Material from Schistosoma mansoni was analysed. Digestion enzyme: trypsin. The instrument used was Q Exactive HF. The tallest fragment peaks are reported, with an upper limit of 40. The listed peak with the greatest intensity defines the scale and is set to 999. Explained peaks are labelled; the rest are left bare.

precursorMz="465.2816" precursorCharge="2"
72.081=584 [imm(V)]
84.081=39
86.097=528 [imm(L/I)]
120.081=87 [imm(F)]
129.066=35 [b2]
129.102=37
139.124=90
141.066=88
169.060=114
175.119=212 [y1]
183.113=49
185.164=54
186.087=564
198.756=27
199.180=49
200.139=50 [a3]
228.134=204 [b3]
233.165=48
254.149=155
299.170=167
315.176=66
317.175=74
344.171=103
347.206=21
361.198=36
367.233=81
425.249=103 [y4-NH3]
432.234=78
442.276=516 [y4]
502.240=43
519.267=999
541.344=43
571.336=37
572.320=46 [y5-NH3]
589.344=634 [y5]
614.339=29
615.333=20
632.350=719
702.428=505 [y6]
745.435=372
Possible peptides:
* AGVIFPGIR | almost certain, 99%
Molecular formula: C44H72N12O10; Theoretical neutral mass: 928.5494 Da; Intensity explained: 45%; Cleavages seen: 5 of 8; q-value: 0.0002; Residues whose order the peaks leave open: A1-G2, P6-I8
Likely co-fragmented peptide: ANLLSAWR (2+, m/z 465.76): b2 186.087, b3 299.170, y2 361.198, y3 432.234, y4 519.267, y5 632.350, y6 745.435